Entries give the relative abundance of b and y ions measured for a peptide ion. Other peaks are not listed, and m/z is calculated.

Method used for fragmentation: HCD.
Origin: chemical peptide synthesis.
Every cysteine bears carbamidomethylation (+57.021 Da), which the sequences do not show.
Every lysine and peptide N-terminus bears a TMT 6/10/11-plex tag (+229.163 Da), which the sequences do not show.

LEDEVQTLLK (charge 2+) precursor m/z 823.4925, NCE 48
	(343.254, 0.540) <b1>
	(376.276, 0.610) <y1>
	(472.297, 0.310) <b2>
	(489.360, 0.230) <y2>
	(587.324, 1.000) <b3>
	(602.444, 0.090) <y3>
	(703.492, 0.070) <y4>
	(716.366, 0.710) <b4>
	(815.435, 0.220) <b5>
	(831.550, 0.030) <y5>
	(930.619, 0.010) <y6>
	(943.493, 0.180) <b6>
	(1044.541, 0.050) <b7>
	(1157.625, 0.010) <b8>

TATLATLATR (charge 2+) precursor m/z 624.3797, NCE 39
	(175.119, 1.000) <y1>
	(276.167, 0.110) <y2>
	(331.218, 0.550) <b1>
	(347.204, 0.090) <y3>
	(402.255, 0.360) <b2>
	(459.274, 0.080) <y9^2+>
	(460.288, 0.130) <y4>
	(503.303, 0.420) <b3>
	(561.336, 0.190) <y5>
	(616.387, 0.640) <b4>
	(632.373, 0.250) <y6>
	(687.424, 0.730) <b5>
	(745.457, 0.250) <y7>
	(788.472, 0.940) <b6>
	(846.504, 0.340) <y8>
	(901.556, 0.280) <b7>
	(917.541, 0.620) <y9>
	(972.593, 0.270) <b8>

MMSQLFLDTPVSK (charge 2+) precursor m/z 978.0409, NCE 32
	(361.211, 0.333) <b1>
	(376.276, 0.333) <y1>
	(463.308, 0.417) <y2>
	(492.251, 0.333) <b2>
	(579.283, 0.250) <b3>
	(659.429, 0.833) <y4>
	(707.342, 0.500) <b4>
	(760.477, 1.000) <y5>
	(820.426, 0.583) <b5>
	(875.504, 0.417) <y6>
	(967.494, 0.417) <b6>
	(988.588, 0.333) <y7>
	(1080.578, 0.250) <b7>
	(1135.656, 0.333) <y8>
	(1195.605, 0.750) <b8>
	(1248.740, 0.167) <y9>
	(1296.653, 0.250) <b9>
	(1463.831, 0.083) <y11>

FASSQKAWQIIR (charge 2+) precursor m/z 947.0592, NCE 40
	(175.119, 1.000) <y1>
	(288.203, 0.210) <y2>
	(377.239, 0.840) <b1>
	(401.287, 0.160) <y3>
	(448.276, 0.430) <b2>
	(529.346, 0.170) <y4>
	(535.308, 0.340) <b3>
	(554.332, 0.180) <b6^2+>
	(589.850, 0.370) <b7^2+>
	(622.340, 0.110) <b4>
	(682.890, 0.330) <b8^2+>
	(715.425, 0.240) <y5>
	(723.425, 0.080) <y10^2+>
	(746.919, 0.910) <b9^2+>
	(750.398, 0.240) <b5>
	(786.462, 0.240) <y6>
	(803.461, 0.290) <b10^2+>
	(860.003, 0.120) <b11^2+>
	(1107.656, 0.190) <b6>
	(1143.720, 0.190) <y7>
	(1178.693, 0.210) <b7>
	(1271.779, 0.120) <y8>
	(1358.811, 0.150) <y9>
	(1364.773, 0.100) <b8>
	(1445.843, 0.250) <y10>
	(1492.831, 0.130) <b9>
	(1516.880, 0.320) <y11>
	(1718.999, 0.280) <b11>

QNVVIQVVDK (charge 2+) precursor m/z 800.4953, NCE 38
	(358.229, 0.380) <b1>
	(376.276, 1.000) <y1>
	(472.272, 0.500) <b2>
	(491.303, 0.250) <y2>
	(571.340, 0.600) <b3>
	(590.371, 0.240) <y3>
	(670.409, 0.580) <b4>
	(689.440, 0.160) <y4>
	(783.493, 0.280) <b5>
	(817.498, 0.160) <y5>
	(911.551, 0.190) <b6>
	(930.582, 0.180) <y6>
	(1010.620, 0.100) <b7>
	(1029.651, 0.130) <y7>
	(1109.688, 0.040) <b8>
	(1128.719, 0.030) <y8>
	(1224.715, 0.070) <b9>
	(1242.762, 0.050) <y9>

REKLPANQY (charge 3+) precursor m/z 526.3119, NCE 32
	(182.081, 0.210) <y1>
	(193.639, 0.010) <b1^2+>
	(258.161, 0.020) <b2^2+>
	(310.140, 0.030) <y2>
	(436.790, 0.060) <b3^2+>
	(493.332, 0.240) <b4^2+>
	(541.858, 0.050) <b5^2+>
	(577.377, 0.310) <b6^2+>
	(592.273, 0.080) <y5>
	(634.398, 1.000) <b7^2+>
	(698.427, 0.410) <b8^2+>

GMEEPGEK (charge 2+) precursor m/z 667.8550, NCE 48
	(287.192, 0.790) <b1>
	(376.276, 0.550) <y1>
	(418.232, 0.600) <b2>
	(505.318, 0.070) <y2>
	(547.275, 1.000) <b3>
	(562.340, 0.200) <y3>
	(659.393, 0.900) <y4>
	(676.317, 0.530) <b4>
	(773.370, 0.060) <b5>
	(788.435, 0.050) <y5>
	(830.392, 0.060) <b6>
	(917.478, 0.020) <y6>
	(959.434, 0.040) <b7>

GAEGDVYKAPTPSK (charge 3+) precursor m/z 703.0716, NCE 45
	(280.684, 0.020) <y3^2+>
	(287.192, 0.180) <b1>
	(358.229, 0.150) <b2>
	(376.276, 0.270) <y1>
	(463.308, 0.120) <y2>
	(487.271, 0.170) <b3>
	(544.293, 0.070) <b4>
	(560.361, 0.720) <y3>
	(593.882, 0.020) <y7^2+>
	(639.858, 0.190) <b8^2+>
	(659.320, 1.000) <b5>
	(661.408, 0.110) <y4>
	(675.377, 0.070) <b9^2+>
	(724.948, 0.010) <y9^2+>
	(758.388, 0.170) <b6>
	(758.461, 0.160) <y5>
	(829.498, 0.100) <y6>
	(921.452, 0.170) <b7>
	(1278.709, 0.020) <b8>

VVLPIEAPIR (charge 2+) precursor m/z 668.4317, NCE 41
	(175.119, 0.470) <y1>
	(288.203, 0.020) <y2>
	(329.239, 0.910) <b1>
	(385.256, 0.210) <y3>
	(398.240, 0.010) <y7^2+>
	(428.307, 0.940) <b2>
	(456.293, 0.930) <y4>
	(541.391, 1.000) <b3>
	(585.336, 0.070) <y5>
	(638.444, 0.060) <b4>
	(698.420, 0.050) <y6>
	(751.528, 0.210) <b5>
	(795.472, 0.620) <y7>
	(880.570, 0.240) <b6>
	(908.556, 0.270) <y8>
	(951.608, 0.150) <b7>
	(1007.625, 0.510) <y9>